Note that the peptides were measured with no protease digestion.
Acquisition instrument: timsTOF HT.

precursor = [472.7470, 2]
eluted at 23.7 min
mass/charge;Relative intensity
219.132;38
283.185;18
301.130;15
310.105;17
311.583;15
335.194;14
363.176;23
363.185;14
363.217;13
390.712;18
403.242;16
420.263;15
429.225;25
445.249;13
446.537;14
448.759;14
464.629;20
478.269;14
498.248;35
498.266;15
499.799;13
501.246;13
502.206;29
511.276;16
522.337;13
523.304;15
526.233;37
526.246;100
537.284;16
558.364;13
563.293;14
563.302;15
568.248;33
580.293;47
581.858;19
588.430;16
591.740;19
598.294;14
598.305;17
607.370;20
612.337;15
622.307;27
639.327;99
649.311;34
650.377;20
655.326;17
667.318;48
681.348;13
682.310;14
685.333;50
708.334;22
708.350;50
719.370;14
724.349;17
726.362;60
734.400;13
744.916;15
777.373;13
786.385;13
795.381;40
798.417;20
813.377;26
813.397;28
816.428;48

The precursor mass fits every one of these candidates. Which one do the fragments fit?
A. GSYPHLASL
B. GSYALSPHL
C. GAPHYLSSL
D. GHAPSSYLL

C - GAPHYLSSL.

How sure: secure
Marked peaks: 219.13 y2 | 363.18 b4 | 498.25 a5 | 501.25 int HYLS | 526.25 b5 | 598.31 int PHYLS | 639.33 b6 | 685.33 int PHYLSS | 708.35 b7-18 | 719.37 y6 | 726.36 b7 | 795.38 b8-18 | 798.42 y7-18 | 813.40 b8 | 816.43 y7